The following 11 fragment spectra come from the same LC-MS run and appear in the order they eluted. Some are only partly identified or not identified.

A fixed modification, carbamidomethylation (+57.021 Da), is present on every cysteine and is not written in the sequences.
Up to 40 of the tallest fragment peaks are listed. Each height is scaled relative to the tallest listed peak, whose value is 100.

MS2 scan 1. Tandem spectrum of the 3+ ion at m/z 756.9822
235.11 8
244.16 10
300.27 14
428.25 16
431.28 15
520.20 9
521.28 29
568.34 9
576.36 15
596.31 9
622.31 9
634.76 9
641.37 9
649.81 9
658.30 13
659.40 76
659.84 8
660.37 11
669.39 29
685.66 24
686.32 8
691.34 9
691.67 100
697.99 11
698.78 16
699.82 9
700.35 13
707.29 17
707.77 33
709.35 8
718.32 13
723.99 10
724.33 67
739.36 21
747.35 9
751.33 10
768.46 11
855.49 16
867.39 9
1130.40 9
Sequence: R(+6)EEQT(ph)DT(ph)SDGESVTHHIR(+6)
Estimated confidence: 75%
Not ruled out: R(+6)EEQT(ph)DTS(ph)DGESVTHHIR(+6) [10%]
Protein: Guanine nucleotide-binding protein-like 1 (GNL1, P36915); Residues: 44-61
Annotation, taking the likeliest candidate: 428.25 -> y7^2+ | 431.28 -> y3 | 521.28 -> y9^2+ | 568.34 -> y4 | 622.31 -> y11^2+ | 669.39 -> y5 | 724.33 -> p-H3PO4^3+ | 768.46 -> y6 | 855.49 -> y7 | 1130.40 -> b9-H3PO4

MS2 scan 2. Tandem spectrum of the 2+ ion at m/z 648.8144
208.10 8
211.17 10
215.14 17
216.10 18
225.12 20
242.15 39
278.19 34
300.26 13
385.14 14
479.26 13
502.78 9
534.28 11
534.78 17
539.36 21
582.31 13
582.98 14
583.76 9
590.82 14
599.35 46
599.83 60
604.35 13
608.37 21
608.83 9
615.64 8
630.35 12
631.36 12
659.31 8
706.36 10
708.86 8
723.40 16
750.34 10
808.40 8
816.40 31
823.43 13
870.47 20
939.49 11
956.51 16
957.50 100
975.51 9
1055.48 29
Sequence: LQSFDS(ph)PER(+6)K(+4)
Estimated confidence: 99%
Elemental formula: C46[13C]6H80[2H]4N15O21P; Protein: RNA-binding protein 6 (RBM6, P78332); Residues: 1020-1029
Annotation: 216.10 -> int(QS) | 225.12 -> b2-NH3 | 242.15 -> b2 | 479.26 -> y8-H3PO4^2+ | 539.36 -> y4 | 583.76 -> y9-NH3^2+ | 599.83 -> p-H3PO4^2+ | 608.37 -> y5-H3PO4 | 706.36 -> y5 | 723.40 -> y6-H3PO4 | 870.47 -> y7-H3PO4 | 957.50 -> y8-H3PO4 | 1055.48 -> y8

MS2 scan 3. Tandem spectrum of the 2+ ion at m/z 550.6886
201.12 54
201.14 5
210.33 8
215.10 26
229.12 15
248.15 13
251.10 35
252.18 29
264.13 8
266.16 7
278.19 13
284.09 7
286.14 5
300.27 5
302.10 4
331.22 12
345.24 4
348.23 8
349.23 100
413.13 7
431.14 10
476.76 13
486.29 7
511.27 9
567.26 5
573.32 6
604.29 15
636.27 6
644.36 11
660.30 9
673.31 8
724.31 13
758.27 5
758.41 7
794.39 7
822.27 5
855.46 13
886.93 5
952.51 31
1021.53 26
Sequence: DYDDM(ox)S(ph)PR(+6)
Estimated confidence: 50%
Annotation: 251.10 -> a2 | 278.19 -> y2 | 724.31 -> y6-H3PO4 | 822.27 -> y6

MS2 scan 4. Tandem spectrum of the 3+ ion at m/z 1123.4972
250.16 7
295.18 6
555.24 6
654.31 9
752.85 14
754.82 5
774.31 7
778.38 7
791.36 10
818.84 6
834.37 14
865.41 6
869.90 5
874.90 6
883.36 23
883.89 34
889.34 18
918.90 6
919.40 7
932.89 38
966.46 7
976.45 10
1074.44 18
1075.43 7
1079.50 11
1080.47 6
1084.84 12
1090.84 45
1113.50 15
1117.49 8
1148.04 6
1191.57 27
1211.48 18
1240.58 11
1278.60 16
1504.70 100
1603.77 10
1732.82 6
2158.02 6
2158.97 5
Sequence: R(+6)SS(ph)EEVDGQHPAQEEVPESPQTSGPEAENR(+6)
Estimated confidence: 75%
Not ruled out: R(+6)S(ph)SEEVDGQHPAQEEVPESPQTSGPEAENR(+6) [15%]
Protein: CapZ-interacting protein (RCSD1, Q6JBY9); Residues: 266-295
Annotation, taking the likeliest candidate: 250.16 -> b2 | 295.18 -> y2 | 555.24 -> int(PAQEE) | 654.31 -> int(PAQEEV) | 752.85 -> y14^2+ | 774.31 -> b6 | 778.38 -> y7 | 791.36 -> b7-H3PO4 | 818.84 -> b14^2+ | 834.37 -> b15-H3PO4^2+ | 865.41 -> y8 | 883.36 -> b15^2+ | 889.34 -> b7 | 932.89 -> b16^2+ | 966.46 -> y9 | 976.45 -> b9-H3PO4 | 1079.50 -> y20^2+ | 1090.84 -> p-H3PO4^3+ | 1113.50 -> b10-H3PO4 | 1117.49 -> p-H2O^3+ | 1148.04 -> y21^2+ | 1191.57 -> y11 | 1211.48 -> b10 | 1240.58 -> y23^2+ | 1278.60 -> y12 | 1504.70 -> y14 | 1603.77 -> y15 | 1732.82 -> y16 | 2158.02 -> y20

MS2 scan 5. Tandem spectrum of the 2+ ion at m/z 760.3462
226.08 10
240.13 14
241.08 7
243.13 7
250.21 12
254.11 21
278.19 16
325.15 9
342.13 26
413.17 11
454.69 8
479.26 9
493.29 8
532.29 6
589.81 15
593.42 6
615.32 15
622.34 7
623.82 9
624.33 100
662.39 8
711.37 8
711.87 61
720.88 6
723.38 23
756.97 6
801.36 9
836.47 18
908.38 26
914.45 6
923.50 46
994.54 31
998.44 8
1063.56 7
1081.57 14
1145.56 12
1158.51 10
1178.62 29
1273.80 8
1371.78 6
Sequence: SSS(ph)PSASLTENEVK(+4)
Estimated confidence: 95%
Elemental formula: C58H95[2H]4N16O29P; Protein: Isoform 5 of Histone-lysine N-methyltransferase NSD2 (NSD2, O96028-5); Residues: 616-629
Annotation: 250.21 -> y2 | 493.29 -> y4 | 532.29 -> y10-H2O^2+ | 589.81 -> y11^2+ | 622.34 -> y5 | 624.33 -> y12-H3PO4^2+ | 723.38 -> y6 | 836.47 -> y7 | 923.50 -> y8 | 994.54 -> y9 | 1063.56 -> y10-H2O | 1081.57 -> y10 | 1178.62 -> y11

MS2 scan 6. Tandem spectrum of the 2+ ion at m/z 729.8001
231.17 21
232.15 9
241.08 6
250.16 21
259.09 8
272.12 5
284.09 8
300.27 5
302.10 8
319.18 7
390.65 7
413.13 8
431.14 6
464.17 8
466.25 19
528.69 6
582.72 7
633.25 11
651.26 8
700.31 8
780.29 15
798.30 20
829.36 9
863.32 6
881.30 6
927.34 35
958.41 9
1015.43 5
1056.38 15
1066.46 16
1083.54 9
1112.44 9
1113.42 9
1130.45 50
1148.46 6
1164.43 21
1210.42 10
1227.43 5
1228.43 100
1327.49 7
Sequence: R(+6)SS(ph)FSM(ox)EEGDVL
Estimated confidence: 55%
Not ruled out: R(+6)S(ph)SFSM(ox)EEGDVL [40%]
Protein: Transcription factor EB (TFEB, P19484); Residues: 465-476
Annotation, taking the likeliest candidate: 231.17 -> y2 | 232.15 -> b2-H2O | 241.08 -> int(EE-H2O) | 250.16 -> b2 | 259.09 -> int(EE) | 272.12 -> int(GDV) | 284.09 -> int(EGD-H2O) | 302.10 -> int(EGD) | 319.18 -> b3-H3PO4 | 390.65 -> b6-H2O^2+ | 431.14 -> int(EEGD) | 464.17 -> b7^2+ | 466.25 -> b4-H3PO4 | 528.69 -> b8^2+ | 633.25 -> b5-H2O | 651.26 -> b5 | 700.31 -> b6-H3PO4 | 780.29 -> b6-H2O | 798.30 -> b6 | 829.36 -> b7-H3PO4 | 927.34 -> b7 | 958.41 -> b8-H3PO4 | 1015.43 -> b9-H3PO4 | 1056.38 -> b8 | 1130.45 -> b10-H3PO4 | 1164.43 -> b10-CH4SO | 1210.42 -> b10-H2O | 1228.43 -> b10 | 1327.49 -> b11

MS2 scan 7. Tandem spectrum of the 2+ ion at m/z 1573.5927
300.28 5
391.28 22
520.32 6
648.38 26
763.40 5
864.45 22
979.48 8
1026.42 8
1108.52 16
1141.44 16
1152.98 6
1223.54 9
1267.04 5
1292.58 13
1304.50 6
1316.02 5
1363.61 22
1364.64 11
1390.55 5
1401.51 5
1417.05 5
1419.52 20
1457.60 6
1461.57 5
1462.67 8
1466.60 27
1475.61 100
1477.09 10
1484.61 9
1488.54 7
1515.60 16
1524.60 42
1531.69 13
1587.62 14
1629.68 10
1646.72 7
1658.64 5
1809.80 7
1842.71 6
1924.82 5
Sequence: SQSDLDDQHDYDS(ph)VAS(ph)DEDTDQEPLR(+6)
Estimated confidence: 99%
Elemental formula: C113[13C]6H180N34O62P2; Protein: ARF GTPase-activating protein GIT1 (GIT1, Q9Y2X7); Residues: 373-398
Annotation: 391.28 -> y3 | 520.32 -> y4 | 648.38 -> y5 | 763.40 -> y6 | 864.45 -> y7 | 979.48 -> y8 | 1026.42 -> b9 | 1108.52 -> y9 | 1141.44 -> b10 | 1223.54 -> y10 | 1292.58 -> y11-H3PO4 | 1304.50 -> b11 | 1316.02 -> y22-H3PO4^2+ | 1363.61 -> y12-H3PO4 | 1390.55 -> y11 | 1401.51 -> b12-H2O | 1417.05 -> y24-H3PO4^2+ | 1419.52 -> b12 | 1461.57 -> y12 | 1462.67 -> y13-H3PO4 | 1488.54 -> b13-H3PO4 | 1524.60 -> p-H3PO4^2+ | 1587.62 -> b14-H3PO4 | 1629.68 -> y14-H3PO4 | 1658.64 -> b15-H3PO4 | 1842.71 -> y15

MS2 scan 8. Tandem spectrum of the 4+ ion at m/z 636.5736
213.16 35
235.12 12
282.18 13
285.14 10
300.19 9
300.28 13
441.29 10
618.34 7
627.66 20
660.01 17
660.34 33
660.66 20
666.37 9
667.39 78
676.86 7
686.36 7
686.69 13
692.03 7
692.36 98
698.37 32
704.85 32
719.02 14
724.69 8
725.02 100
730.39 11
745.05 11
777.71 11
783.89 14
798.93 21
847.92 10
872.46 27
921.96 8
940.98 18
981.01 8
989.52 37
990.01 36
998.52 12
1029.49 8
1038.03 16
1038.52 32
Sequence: VLSAPPHFHFGQTNR(+6)T(ph)PEFLR(+6)
Estimated confidence: 80%
Not ruled out: VLSAPPHFHFGQT(ph)NR(+6)TPEFLR(+6) [20%]
Protein: Elongation factor 1-gamma (EEF1G, P26641); Residues: 31-51
Annotation, taking the likeliest candidate: 213.16 -> b2 | 235.12 -> int(PH) | 282.18 -> b3-H2O | 285.14 -> int(HF) | 300.19 -> b3 | 441.29 -> y3 | 667.39 -> y5 | 725.02 -> y17^3+ | 730.39 -> y12-H3PO4^2+ | 777.71 -> y19^3+ | 798.93 -> y13-H3PO4^2+ | 847.92 -> y13^2+ | 872.46 -> y14-H3PO4^2+ | 940.98 -> y15-H3PO4^2+ | 989.52 -> y16-H3PO4^2+ | 1029.49 -> y16-H2O^2+ | 1038.03 -> y17-H3PO4^2+ | 1038.52 -> y16^2+

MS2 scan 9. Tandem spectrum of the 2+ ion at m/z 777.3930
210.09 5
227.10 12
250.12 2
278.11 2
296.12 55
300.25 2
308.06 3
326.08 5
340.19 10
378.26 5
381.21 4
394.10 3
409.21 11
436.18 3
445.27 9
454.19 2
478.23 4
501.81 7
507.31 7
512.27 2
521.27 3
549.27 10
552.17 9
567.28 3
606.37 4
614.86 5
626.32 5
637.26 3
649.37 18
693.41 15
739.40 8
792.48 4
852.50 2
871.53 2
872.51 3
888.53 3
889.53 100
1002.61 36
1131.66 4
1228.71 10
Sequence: ASS(ph)PELPVSVENIK(+4)
Estimated confidence: 98%
Elemental formula: C64H105[2H]4N16O26P; Protein: Lethal(3)malignant brain tumor-like protein 2 (L3MBTL2, Q969R5); Residues: 687-700
Annotation: 227.10 -> int(PE) | 308.06 -> b3-H2O | 326.08 -> b3 | 340.19 -> int(PEL) | 378.26 -> y3 | 445.27 -> y8^2+ | 454.19 -> b5-H3PO4 | 501.81 -> y9^2+ | 507.31 -> y4 | 512.27 -> int(PVSVE) | 552.17 -> b5 | 567.28 -> b6-H3PO4 | 606.37 -> y5 | 614.86 -> y11^2+ | 626.32 -> int(PVSVEN) | 649.37 -> y12-H3PO4^2+ | 693.41 -> y6 | 792.48 -> y7 | 872.51 -> y8-NH3 | 889.53 -> y8 | 1002.61 -> y9 | 1131.66 -> y10 | 1228.71 -> y11

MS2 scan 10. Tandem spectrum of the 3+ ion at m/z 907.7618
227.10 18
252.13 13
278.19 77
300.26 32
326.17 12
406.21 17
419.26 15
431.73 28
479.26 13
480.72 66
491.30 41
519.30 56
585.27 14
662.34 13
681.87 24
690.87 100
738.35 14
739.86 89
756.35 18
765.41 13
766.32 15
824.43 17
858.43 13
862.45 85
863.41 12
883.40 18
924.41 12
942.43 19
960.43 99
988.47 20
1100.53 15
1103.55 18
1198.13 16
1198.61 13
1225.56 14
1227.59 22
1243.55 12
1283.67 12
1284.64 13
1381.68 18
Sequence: ETIQGTGSWGPEPPGPGIPPAYSS(ph)PR(+6)
Estimated confidence: 80%
Not ruled out: ETIQGTGSWGPEPPGPGIPPAYS(ph)SPR(+6) [10%]
Protein: Sentrin-specific protease 3 (SENP3, Q9H4L4); Residues: 3-28
Annotation, taking the likeliest candidate: 227.10 -> int(PE) | 252.13 -> int(PPG) | 278.19 -> y2 | 326.17 -> b3-H2O | 406.21 -> int(PPGPG) | 431.73 -> y8-H3PO4^2+ | 480.72 -> y8^2+ | 519.30 -> int(PPGPGI) | 690.87 -> y14-H3PO4^2+ | 739.86 -> y14^2+ | 756.35 -> b8-H2O | 765.41 -> y7-H3PO4 | 766.32 -> y6 | 862.45 -> y8-H3PO4 | 942.43 -> b9-H2O | 1225.56 -> b12-H2O | 1227.59 -> y11 | 1243.55 -> b12

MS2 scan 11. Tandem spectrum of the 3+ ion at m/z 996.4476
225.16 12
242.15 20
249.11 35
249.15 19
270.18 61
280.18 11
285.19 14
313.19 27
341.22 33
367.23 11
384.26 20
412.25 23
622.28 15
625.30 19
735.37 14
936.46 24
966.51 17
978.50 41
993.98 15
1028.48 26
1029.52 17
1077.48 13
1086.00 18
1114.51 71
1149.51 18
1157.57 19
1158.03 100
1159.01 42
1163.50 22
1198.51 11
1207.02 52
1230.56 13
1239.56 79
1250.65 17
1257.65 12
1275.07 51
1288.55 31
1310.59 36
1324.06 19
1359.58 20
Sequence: GLVAAYSGDS(ph)DNEEELVER(+6)LESEEEK(+4)
Estimated confidence: 90%
Elemental formula: C114[13C]6H186[2H]4N31O55P; Protein: RNA-binding protein 5 (RBM5, P52756); Residues: 615-640
Annotation: 242.15 -> int(VAA) | 270.18 -> b3 | 280.18 -> y2 | 341.22 -> b4 | 384.26 -> a5 | 412.25 -> b5 | 625.30 -> y5 | 936.46 -> y15^2+ | 993.98 -> y16^2+ | 1028.48 -> y17-H3PO4^2+ | 1077.48 -> y17^2+ | 1086.00 -> y18-H3PO4^2+ | 1114.51 -> y19-H3PO4^2+ | 1158.03 -> y20-H3PO4^2+ | 1163.50 -> y19^2+ | 1198.51 -> y20-NH3^2+ | 1207.02 -> y20^2+ | 1239.56 -> y21-H3PO4^2+ | 1257.65 -> y10 | 1275.07 -> y22-H3PO4^2+ | 1288.55 -> y21^2+ | 1310.59 -> y23-H3PO4^2+ | 1324.06 -> y22^2+ | 1359.58 -> y23^2+

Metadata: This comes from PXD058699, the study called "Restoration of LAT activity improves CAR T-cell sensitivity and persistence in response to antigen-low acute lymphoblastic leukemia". Sample from Homo sapiens. Conditions of this sample: strain: Jurkat (CD22BBz CAR clone) co-incubated with NALM6; material: cells; time: 15 min co-incubation; extract: phosphopeptides (TiO2 and Fe-NTA enrichment); fraction: high pH fraction 5. Proteolysis was carried out with trypsin. Run on Q Exactive HF-X, fragmented with HCD.